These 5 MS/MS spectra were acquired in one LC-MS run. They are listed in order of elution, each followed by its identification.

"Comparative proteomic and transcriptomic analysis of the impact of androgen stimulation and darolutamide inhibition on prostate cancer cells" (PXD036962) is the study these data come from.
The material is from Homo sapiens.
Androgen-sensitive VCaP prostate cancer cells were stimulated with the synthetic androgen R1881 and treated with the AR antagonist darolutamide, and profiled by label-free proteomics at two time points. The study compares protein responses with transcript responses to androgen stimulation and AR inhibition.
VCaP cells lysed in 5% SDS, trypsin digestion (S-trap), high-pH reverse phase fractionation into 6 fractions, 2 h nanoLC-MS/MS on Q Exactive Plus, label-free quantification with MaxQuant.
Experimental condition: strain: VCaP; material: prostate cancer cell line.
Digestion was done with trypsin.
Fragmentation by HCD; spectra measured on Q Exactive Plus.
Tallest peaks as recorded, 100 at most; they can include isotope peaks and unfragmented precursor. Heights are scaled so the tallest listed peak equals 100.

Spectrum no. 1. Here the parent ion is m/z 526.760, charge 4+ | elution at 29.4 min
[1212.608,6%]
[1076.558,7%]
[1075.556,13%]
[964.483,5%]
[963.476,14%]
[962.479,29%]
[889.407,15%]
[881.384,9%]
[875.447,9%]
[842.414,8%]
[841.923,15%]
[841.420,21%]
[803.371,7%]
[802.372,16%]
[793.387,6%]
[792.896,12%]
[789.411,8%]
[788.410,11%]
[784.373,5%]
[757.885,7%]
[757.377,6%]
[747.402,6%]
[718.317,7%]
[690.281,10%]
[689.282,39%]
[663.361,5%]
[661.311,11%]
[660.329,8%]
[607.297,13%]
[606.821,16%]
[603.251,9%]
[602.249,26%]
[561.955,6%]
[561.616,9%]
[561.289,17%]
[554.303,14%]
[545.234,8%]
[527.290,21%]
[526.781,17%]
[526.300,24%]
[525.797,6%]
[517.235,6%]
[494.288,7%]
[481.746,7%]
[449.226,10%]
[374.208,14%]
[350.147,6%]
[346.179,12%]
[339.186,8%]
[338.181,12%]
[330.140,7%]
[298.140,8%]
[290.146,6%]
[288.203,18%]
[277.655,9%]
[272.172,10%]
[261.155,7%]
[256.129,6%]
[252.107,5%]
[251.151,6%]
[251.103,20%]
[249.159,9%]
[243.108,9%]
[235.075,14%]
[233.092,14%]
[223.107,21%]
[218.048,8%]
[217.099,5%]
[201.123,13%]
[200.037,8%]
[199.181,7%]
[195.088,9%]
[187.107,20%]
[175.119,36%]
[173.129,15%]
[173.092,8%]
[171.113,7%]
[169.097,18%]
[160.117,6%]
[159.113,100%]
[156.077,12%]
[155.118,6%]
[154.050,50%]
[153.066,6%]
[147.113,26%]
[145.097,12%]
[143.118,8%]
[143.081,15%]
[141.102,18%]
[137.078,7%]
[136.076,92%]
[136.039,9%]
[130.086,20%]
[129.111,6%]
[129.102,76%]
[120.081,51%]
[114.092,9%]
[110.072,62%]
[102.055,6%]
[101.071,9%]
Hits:
  SVSM[+15.9949]PAETAHISSPHHELR via the M+2 peak	99%
Calculated monoisotopic mass: 2101.0011 Da | Order taken from the database: S1-V2, S3-M4, T8-A9, H16-E17
Interpreted peaks:
102.06 Imm-E
110.07 Imm-H
159.11 a2
160.12 a2 iso1
169.10 b2-H2O
175.12 y1
187.11 b2
256.13 b3-H2O
277.66 y4++
288.20 y2
298.14 int. PAE
338.18 int. HIS
346.18 y5++
481.75 y8++
554.30 y4
561.29 y15+++
606.82 y10++
718.32 b7
757.38 y13++
757.89 y13++ iso1
784.37 y14-NH3++
788.41 y6
789.41 y6 iso1
792.90 y14++
841.42 y15++
841.92 y15++ iso1
875.45 y7
962.48 y8
963.48 y8 iso1
964.48 y8 iso2
1075.56 y9
1076.56 y9 iso1
1212.61 y10

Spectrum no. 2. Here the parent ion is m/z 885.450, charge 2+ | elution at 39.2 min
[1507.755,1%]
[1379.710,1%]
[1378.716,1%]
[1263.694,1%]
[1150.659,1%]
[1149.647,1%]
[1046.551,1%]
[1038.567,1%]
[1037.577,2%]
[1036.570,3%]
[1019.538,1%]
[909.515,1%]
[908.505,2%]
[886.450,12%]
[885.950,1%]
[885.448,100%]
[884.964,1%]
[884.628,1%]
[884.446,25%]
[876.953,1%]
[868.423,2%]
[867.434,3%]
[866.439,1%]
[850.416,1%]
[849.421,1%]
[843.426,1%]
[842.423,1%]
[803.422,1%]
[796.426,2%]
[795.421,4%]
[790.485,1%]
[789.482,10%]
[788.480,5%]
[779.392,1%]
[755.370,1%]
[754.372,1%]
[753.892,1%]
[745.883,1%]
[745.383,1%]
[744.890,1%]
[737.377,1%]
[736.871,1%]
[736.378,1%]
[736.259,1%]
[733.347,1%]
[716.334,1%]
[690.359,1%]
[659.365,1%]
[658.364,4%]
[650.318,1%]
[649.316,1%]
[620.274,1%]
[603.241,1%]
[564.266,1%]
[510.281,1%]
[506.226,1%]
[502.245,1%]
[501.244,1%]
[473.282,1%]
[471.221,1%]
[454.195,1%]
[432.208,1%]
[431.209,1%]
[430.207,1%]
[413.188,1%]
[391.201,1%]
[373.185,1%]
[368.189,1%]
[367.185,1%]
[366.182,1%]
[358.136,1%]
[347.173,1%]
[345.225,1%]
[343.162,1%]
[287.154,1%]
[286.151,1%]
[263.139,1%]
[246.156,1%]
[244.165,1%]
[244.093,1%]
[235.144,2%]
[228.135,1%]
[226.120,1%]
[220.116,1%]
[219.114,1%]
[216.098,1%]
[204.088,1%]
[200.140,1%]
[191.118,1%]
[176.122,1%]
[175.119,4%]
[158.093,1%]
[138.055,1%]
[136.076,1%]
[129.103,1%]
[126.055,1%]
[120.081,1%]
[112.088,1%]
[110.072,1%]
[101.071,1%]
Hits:
  YVQDNIQLHGQQVAR via the M+1 peak	90%
Calculated monoisotopic mass: 1767.9016 Da | Order taken from the database: G10-Q11
Interpreted peaks:
101.07 Imm-Q
110.07 Imm-H
112.09 Imm-R-NH3
136.08 Imm-Y
158.09 y1-NH3
175.12 y1
176.12 y1 iso1
200.14 int. VQ-CO
216.10 int. QD-CO
228.14 int. VQ
235.14 a2
244.09 int. QD
246.16 y2
263.14 b2
343.16 int. VQD
345.23 y3
358.14 int. QDN
373.19 b3-H2O
391.20 b3
471.22 int. QDNI
473.28 y4
506.23 b4
510.28 y9-NH3++
603.24 b5-NH3
620.27 b5
658.36 y6
659.37 y6 iso1
716.33 b6-NH3
733.35 b6
744.89 y13-H2O++
745.38 y13-NH3++
745.88 y13-NH3++ iso1
753.89 y13++
795.42 y7
796.43 y7 iso1
803.42 y14++
884.96 parent++
908.51 y8
909.52 y8 iso1
1019.54 y9-NH3
1036.57 y9
1037.58 y9 iso1
1149.65 y10
1150.66 y10 iso1
1263.69 y11
1378.72 y12
1379.71 y12 iso1

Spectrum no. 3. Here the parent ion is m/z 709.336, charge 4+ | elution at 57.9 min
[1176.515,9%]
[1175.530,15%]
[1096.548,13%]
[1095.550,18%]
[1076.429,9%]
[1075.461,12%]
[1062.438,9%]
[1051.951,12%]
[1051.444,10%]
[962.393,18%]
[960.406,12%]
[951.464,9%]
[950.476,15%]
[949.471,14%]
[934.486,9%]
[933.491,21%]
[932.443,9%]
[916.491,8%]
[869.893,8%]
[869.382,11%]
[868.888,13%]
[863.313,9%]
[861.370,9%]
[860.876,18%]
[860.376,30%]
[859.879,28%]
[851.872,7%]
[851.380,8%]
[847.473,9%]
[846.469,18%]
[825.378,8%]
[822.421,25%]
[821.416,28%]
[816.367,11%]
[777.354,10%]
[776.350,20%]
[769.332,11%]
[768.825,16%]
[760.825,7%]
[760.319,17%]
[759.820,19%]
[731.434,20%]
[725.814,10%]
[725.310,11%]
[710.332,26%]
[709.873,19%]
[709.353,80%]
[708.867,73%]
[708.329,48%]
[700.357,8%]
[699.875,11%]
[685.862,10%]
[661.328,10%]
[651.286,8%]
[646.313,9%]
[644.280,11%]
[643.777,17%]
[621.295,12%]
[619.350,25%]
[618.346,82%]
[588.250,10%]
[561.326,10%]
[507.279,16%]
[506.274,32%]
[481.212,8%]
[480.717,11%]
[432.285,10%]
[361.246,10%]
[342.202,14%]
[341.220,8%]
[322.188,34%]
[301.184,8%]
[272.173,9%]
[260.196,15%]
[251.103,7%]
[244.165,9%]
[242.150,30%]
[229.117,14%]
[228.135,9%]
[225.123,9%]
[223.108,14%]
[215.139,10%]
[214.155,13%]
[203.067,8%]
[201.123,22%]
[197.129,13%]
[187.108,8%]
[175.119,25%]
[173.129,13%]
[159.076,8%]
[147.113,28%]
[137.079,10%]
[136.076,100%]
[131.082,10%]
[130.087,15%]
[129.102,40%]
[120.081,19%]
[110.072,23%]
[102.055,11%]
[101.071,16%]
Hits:
  GPEHNTLNNDGHYSISYSDLGEATLK via the M+2 peak	99%
Calculated monoisotopic mass: 2831.2998 Da | Order taken from the database: G1-H12
Interpreted peaks:
102.06 Imm-E
110.07 Imm-H
129.10 y1-H2O
130.09 y1-NH3
136.08 Imm-Y
137.08 Imm-Y iso1
147.11 y1
173.13 int. SI-CO
197.13 int. TL-H2O
201.12 int. SI
203.07 int. SD
215.14 int. TL
223.11 int. YS-CO
228.14 int. LN
229.12 int. DL
251.10 int. YS
260.20 y2
361.25 y3
432.29 y4
480.72 b9-NH3++
561.33 y5
618.35 y6
619.35 y6 iso1
643.78 b12++
644.28 b12++ iso1
725.31 b13++
725.81 b13++ iso1
731.43 y7
759.82 b14-H2O++
760.32 b14-H2O++ iso1
760.83 b14-H2O++ iso2
768.83 b14++
769.33 b14++ iso1
816.37 b15-H2O++
825.38 b15++
846.47 y8
847.47 y8 iso1
859.88 b16-H2O++
860.38 b16-H2O++ iso1
860.88 b16-H2O++ iso2
868.89 b16++
933.49 y9
960.41 b9-NH3
1051.44 b19++
1051.95 b19++ iso1
1075.46 b10-NH3

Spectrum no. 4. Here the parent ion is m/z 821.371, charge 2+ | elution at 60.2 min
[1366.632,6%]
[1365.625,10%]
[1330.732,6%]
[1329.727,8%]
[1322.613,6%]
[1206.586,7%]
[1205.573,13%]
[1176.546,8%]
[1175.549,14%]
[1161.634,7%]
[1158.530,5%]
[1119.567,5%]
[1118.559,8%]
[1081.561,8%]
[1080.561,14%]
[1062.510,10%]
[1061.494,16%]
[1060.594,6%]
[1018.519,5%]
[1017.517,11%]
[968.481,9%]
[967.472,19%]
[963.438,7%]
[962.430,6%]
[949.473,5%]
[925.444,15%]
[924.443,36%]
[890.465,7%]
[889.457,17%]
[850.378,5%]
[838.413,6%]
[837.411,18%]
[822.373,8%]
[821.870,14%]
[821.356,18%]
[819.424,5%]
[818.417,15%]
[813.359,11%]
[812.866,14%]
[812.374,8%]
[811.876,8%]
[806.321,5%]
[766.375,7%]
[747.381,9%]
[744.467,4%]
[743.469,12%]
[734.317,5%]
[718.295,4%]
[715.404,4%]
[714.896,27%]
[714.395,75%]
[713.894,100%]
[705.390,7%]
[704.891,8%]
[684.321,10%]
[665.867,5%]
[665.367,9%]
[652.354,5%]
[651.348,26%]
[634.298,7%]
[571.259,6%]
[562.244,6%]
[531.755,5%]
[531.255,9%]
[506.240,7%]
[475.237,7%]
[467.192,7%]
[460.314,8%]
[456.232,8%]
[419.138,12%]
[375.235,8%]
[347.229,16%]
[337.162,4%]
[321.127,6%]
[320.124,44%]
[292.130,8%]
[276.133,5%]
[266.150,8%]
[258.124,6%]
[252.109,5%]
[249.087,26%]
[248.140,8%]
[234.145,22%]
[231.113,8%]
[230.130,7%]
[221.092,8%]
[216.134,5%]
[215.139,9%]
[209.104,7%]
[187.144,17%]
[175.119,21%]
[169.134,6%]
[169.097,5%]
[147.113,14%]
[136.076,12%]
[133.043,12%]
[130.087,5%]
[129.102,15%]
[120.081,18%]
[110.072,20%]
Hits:
  [+27.9949]-GYAFNHSADFETVR	85%
Calculated monoisotopic mass: 1640.7219 Da | Order taken from the database: G1-Y2, F10-E11, T12-V13
Interpreted peaks:
110.07 Imm-H
120.08 Imm-F
136.08 Imm-Y
175.12 y1
221.09 a2
249.09 b2
292.13 a3
320.12 b3
321.13 b3 iso1
375.24 y3
467.19 b4
531.26 y9++
531.76 y9++ iso1
651.35 y5
652.35 y5 iso1
718.30 b6
734.32 b13++
766.38 y6
837.41 y7
838.41 y7 iso1
924.44 y8
925.44 y8 iso1
1061.49 y9
1175.55 y10
1176.55 y10 iso1
1322.61 y11

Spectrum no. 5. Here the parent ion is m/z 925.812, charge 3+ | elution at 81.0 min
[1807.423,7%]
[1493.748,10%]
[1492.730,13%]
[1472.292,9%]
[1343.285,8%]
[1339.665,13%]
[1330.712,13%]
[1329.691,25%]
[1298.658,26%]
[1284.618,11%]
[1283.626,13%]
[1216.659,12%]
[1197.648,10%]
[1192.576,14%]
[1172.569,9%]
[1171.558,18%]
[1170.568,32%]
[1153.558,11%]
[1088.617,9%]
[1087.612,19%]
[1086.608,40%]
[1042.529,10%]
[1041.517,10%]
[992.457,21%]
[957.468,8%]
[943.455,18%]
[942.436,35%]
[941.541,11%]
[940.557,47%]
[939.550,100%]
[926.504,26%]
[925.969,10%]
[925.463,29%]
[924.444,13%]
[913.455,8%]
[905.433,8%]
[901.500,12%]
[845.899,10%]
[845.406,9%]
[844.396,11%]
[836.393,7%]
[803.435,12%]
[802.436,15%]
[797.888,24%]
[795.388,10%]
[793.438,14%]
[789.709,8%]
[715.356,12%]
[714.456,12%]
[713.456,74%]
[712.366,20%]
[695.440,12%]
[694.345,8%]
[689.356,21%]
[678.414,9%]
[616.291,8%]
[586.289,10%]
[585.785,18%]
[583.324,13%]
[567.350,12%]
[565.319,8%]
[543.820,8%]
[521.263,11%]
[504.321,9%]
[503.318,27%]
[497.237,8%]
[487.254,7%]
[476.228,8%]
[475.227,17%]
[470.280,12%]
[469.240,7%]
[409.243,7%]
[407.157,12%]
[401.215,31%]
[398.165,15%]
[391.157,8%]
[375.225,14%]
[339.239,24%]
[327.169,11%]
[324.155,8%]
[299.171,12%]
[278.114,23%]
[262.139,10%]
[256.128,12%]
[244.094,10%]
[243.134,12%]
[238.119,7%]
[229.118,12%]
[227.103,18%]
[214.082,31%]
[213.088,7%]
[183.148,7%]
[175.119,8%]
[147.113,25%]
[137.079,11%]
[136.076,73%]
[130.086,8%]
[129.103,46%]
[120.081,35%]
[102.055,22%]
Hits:
  [+27.9949]-NALKQETEVELYNEFPEPIKLDK	85%
Calculated monoisotopic mass: 2774.4014 Da | Order taken from the database: N1-A2, K4-Q5, T7-E8, N13-E14, P16-E17, P18-I19
Interpreted peaks:
102.06 Imm-E
120.08 Imm-F
129.10 y1-H2O
130.09 y1-NH3
136.08 Imm-Y
137.08 Imm-Y iso1
147.11 y1
214.08 b2
227.10 int. PE
229.12 int. EV
243.13 int. EL
244.09 int. NE
262.14 y2
278.11 int. YN
299.17 a3
324.16 int. PEP
327.17 b3
339.24 int. PIK
375.23 y3
407.16 int. YNE
470.28 y8++
487.25 int. KQET
503.32 y4
504.32 y4 iso1
521.26 b9++
543.82 y9++
565.32 b5-H2O
567.35 int. PIKLD
583.32 b5
585.79 b10++
586.29 b10++ iso1
678.41 int. PEPIKL
694.35 b6-H2O
695.44 y6-H2O
712.37 b6
713.46 y6
714.46 y6 iso1
715.36 b12-NH3++
795.39 b7-H2O
836.39 b14-H2O++
939.55 y8
940.56 y8 iso1
942.44 b8
1041.52 b9
1042.53 b9 iso1
1086.61 y9
1087.61 y9 iso1
1088.62 y9 iso2
1153.56 b10-NH3
1170.57 b10
1192.58 b20-NH3++
1197.65 y10-H2O
1283.63 b11
1284.62 b11 iso1
1329.69 y11